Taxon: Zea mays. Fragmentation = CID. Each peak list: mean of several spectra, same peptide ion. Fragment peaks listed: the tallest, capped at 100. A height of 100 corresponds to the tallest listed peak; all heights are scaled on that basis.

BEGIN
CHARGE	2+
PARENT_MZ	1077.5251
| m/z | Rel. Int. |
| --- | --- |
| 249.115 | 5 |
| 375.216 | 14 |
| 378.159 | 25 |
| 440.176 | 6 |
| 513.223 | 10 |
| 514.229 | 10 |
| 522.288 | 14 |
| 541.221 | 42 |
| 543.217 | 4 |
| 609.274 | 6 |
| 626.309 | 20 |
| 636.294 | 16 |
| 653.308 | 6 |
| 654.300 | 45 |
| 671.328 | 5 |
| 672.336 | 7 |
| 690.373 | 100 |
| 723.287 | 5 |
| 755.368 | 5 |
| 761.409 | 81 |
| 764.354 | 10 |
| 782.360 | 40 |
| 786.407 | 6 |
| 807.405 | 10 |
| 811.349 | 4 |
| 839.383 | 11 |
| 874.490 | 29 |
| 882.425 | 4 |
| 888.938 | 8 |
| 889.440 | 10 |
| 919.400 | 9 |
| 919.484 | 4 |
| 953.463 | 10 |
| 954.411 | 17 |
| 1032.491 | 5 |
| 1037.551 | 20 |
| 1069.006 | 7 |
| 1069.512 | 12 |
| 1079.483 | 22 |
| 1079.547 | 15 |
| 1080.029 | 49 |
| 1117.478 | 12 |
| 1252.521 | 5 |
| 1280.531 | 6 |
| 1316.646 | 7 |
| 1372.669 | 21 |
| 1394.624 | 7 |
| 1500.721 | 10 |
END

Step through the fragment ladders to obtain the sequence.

Precursor record: m/z 1077.5251 | charge 2+ | neutral mass 2153.036 Da.

y series | from C-terminus | start H2O + H+ (19.018):
y ion 375.216: +356.198 = a stretch that the mass alone does not identify
y ion 522.288: +147.072 = F
y ion 690.373: +168.085 = possibly A + P
y ion 761.409: +71.036 = A
y ion 874.490: +113.081 = L/I
y ion 1037.551: +163.061 = Y
y ion 1372.669: +335.118 = a stretch that the mass alone does not identify
y ion 1500.721: +128.052 = Q
MH+ minus the last y ion: 653.32 = a stretch that the mass alone does not identify

b series from the N-terminal end, starting value H+ (1.007):
b2 249.115: +248.108 = possibly F + T
b3 378.159: +129.044 = E
b4 541.221: +163.062 = Y
b5 654.300: +113.079 = L/I
b6 782.360: +128.060 = Q
b7 839.383: +57.023 = G
b8 954.411: +115.028 = D
b9 1117.478: +163.067 = Y
b10 1280.531: +163.053 = Y

Result: {248.108}EYLQGDYYLA{168.085}F{356.198}, incomplete where a mass is shown. Mass does not tell L from I, so L stands for either.

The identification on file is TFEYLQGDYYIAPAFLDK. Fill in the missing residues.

248.108: TF, 248.116 by calculation
168.085: PA, 168.090 by calculation
356.198: LDK, 356.206 by calculation
Peptide mass: 2153.036 Da (calculated).

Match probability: 99%
Peak labels:
ion	m/z
y3	375.216
y4	522.288
y6	690.373
y7	761.409
y8	874.490
y9	1037.551
y12	1372.669
y13	1500.721
y14 2+	807.405
y15 2+	888.938
y16 2+	953.463
b2	249.115
b3	378.159
b4	541.221
b5	654.300
b6	782.360
b7	839.383
b8	954.411
b9	1117.478
b10	1280.531
b5-H2O	636.294
b6-H2O	764.354
a4	513.223
a5	626.309
a10	1252.521
prec-NH3 2+	1069.006
internal FEY	440.176
y15 2+ isotope	889.440
prec-NH3 2+ isotope	1069.512